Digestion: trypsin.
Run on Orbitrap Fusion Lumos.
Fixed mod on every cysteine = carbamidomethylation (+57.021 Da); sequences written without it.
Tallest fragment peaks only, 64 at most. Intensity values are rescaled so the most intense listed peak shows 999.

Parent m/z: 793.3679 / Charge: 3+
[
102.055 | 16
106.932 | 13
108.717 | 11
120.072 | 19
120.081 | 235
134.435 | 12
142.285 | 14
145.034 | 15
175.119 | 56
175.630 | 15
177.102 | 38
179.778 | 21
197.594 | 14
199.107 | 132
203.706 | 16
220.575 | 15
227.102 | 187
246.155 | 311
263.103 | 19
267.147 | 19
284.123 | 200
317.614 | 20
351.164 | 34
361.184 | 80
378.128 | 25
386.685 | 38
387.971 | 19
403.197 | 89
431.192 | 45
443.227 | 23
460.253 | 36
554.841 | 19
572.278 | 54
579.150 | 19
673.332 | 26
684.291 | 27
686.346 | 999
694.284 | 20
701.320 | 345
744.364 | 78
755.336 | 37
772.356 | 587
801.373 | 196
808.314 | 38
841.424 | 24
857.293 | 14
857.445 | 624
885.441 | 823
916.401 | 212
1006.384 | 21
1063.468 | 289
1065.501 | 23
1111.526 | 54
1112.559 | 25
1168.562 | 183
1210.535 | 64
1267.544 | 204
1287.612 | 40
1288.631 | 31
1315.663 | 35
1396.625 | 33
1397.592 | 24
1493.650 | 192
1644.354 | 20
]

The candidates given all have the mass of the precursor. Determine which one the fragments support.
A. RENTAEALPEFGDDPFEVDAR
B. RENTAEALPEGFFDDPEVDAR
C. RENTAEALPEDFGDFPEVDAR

Candidate B.

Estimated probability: 0.99
Interpreted peaks: y1 175.119 | y2 246.155 | y3 361.184 | y4 460.253 | y6 686.346 | y7 801.373 | y8 916.401 | y9 1063.468 | y10 1210.535 | y13 1493.650 | b5 572.278 | b6 701.320 | b6++ 351.164 | b7 772.356 | b7++ 386.685 | b8 885.441 | b8++ 443.227 | b10 1111.526 | b11 1168.562 | b6-NH3 684.291 | b7-NH3 755.336 | a7 744.364 | a8 857.445 | internal PE-CO 199.107 | internal PE 227.102 | internal FD 263.103 | internal PEG 284.123 | internal FDD 378.128 | internal PEGF 431.192 | imm(E) 102.055 | imm(F) 120.081